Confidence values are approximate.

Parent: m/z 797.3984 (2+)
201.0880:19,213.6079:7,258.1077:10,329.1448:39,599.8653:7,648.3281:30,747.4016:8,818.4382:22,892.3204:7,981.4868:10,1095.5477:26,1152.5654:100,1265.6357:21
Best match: AEQLGGGYAVSSGIER
Assignment confidence: secure
Modified residues: none; Molecular formula: C67H108N20O25; Monoisotopic mass: 1592.7794 Da; Precursor error: +1.8 ppm; Neutral mass: 1592.782 Da
Ion assignments: 201.0880 (b2) | 258.1077 (internal-EQ) | 329.1448 (b3) | 648.3281 (y6) | 747.4016 (y7) | 818.4382 (y8) | 981.4868 (y9) | 1095.5477 (y11) | 1152.5654 (y12) | 1265.6357 (y13)

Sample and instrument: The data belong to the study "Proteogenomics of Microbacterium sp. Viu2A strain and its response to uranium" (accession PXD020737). Taxon: Microbacterium sp. The digest was prepared with trypsin. Which instrument? Q Exactive HF.